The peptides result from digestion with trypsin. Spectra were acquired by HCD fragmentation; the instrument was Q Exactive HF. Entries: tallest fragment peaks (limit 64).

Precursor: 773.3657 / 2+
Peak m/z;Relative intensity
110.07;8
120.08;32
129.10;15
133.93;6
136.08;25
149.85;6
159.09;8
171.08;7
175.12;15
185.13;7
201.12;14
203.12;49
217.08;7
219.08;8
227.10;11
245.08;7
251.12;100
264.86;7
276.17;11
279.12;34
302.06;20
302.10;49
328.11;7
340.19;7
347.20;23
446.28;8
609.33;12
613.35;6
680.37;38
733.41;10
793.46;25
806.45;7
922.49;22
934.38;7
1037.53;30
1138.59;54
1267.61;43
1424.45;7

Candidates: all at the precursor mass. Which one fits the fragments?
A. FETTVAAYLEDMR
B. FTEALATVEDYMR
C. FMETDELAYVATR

Answer: C (FMETDELAYVATR). How many b and y ions does each candidate match? 1 for A, 1 for B and 12 for C.

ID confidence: 0.99
Fragment matches: y1 175.12, y2 276.17, y3 347.20, y4 446.28, y5 609.33, y6 680.37, y7 793.46, y8 922.49, y9 1037.53, y10 1138.59, y11 1267.61, b2 279.12, a2 251.12, internal-LA 185.13, internal-TD 217.08, internal-DE 245.08, imm F 120.08, imm Y 136.08